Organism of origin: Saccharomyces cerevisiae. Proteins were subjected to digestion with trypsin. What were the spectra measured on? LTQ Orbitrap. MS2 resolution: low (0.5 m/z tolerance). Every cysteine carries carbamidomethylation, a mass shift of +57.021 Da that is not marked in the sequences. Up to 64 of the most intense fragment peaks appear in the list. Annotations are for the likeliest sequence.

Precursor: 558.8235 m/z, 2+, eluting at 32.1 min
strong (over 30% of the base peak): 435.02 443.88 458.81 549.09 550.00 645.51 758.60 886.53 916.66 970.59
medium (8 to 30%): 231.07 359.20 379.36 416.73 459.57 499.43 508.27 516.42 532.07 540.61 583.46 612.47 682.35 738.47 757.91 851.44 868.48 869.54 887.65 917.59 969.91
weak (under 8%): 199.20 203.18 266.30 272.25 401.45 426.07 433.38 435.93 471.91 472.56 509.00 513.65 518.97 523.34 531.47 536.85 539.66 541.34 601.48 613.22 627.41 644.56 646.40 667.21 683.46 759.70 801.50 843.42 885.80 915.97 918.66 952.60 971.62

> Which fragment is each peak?
266.30 y2 +LK[+6.0201], 379.36 y3 +I, 516.42 y4 +H, 645.51 y5 +E, 758.60 y6 +I, 886.53 y7 +Q, 443.88 y7^2, 508.27 y8^2 +E, 231.07 b2 +TE, 359.20 b3 +Q, 601.48 b5 +IE, 738.47 b6 +H, 851.44 b7 +I, 627.41 y5-H2O, 869.54 y7-NH3, 583.46 b5-H2O, 203.18 a2, 499.43 y4-NH3 or y8-H2O^2, 550.00 precursor-H2O^2, 646.40 y5 13C, 759.70 y6 13C, 887.65 y7 13C

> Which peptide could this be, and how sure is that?
TEQIEHILK[+6.0201]
ID confidence: 99%

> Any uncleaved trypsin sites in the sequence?
Zero missed sites.

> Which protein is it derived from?
Acetyl-CoA carboxylase (ACC1, Q00955), residues 1041 to 1049.

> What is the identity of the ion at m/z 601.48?
m/z 601.48 represents b5, namely the first 5 residues (TEQIE), charge 1+.

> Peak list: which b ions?
b2, b3, b5, b6 and b7.